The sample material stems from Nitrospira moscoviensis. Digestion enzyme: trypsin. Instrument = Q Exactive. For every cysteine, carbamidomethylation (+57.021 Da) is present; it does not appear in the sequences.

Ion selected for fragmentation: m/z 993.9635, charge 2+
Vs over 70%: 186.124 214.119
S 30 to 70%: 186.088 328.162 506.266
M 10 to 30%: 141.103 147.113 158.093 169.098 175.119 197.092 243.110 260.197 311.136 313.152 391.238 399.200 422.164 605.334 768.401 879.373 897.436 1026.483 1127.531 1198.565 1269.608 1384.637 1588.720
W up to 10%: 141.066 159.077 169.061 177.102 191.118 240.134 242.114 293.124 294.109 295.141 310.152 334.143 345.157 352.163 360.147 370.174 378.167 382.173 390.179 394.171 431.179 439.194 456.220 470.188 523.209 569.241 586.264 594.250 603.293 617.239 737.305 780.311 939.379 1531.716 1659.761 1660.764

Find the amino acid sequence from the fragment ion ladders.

Precursor m/z 993.9635 at 2+ works out to 1985.912 Da neutral mass.

Start at 19.018 (water plus a proton) and follow the y series from the C-terminus:
y1 147.113: +128.095 = K
y2 260.197: +113.084 = L/I
y3 391.238: +131.041 = M
y4 506.266: +115.028 = D
y5 605.334: +99.068 = V
y6 768.401: +163.067 = Y
y7 897.436: +129.035 = E
y8 1026.483: +129.047 = E
y9 1127.531: +101.048 = T
y10 1198.565: +71.034 = A
y11 1269.608: +71.043 = A
y12 1384.637: +115.029 = tentatively D
y13 1531.716: +147.079 = F
y14 1588.720: +57.004 = G
y15 1659.761: +71.041 = A
Beyond the last y ion, up to the whole peptide (MH+): 327.16 = unidentified residues

With a proton (1.007) as the starting point, the b ladder from the N-terminus reads:
b2 214.119: +213.112 = a mass that would fit G + R, or N + V
b3 328.162: +114.043 = N
b4 399.200: +71.038 = A
b5 456.220: +57.020 = G
b6 603.293: +147.073 = F

The steps fix {213.112}NAGF{115.029}AATEEYVDMLK, where a mass stands for residues that they leave open. Any L could be I.

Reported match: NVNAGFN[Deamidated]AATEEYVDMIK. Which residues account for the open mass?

213.112 Da is NV, whose residues add up to 213.111.
115.029 Da is N[Deamidated], whose residues add up to 115.027.
Peptide mass: 1985.904 Da (calculated).

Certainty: high
Annotated peaks:
147.11: y1+
260.20: y2+
391.24: y3+
506.27: y4+
605.33: y5+
768.40: y6+
897.44: y7+
1026.48: y8+
1127.53: y9+
1198.57: y10+
1269.61: y11+
1384.64: y12+
1531.72: y13+
1588.72: y14+
1659.76: y15+
214.12: b2+
328.16: b3+
399.20: b4+
456.22: b5+
603.29: b6+
197.09: b2-NH3+
310.15: b3-H2O+
311.14: b3-NH3+
382.17: b4-NH3+
439.19: b5-NH3+
586.26: b6-NH3+
186.12: a2+
158.09: internal NA-CO
186.09: internal NA
243.11: internal NAG
334.14: internal FN[Deamidated]A
378.17: internal YVD
390.18: internal NAGF
431.18: internal ATEE
1660.76: y15+ M+1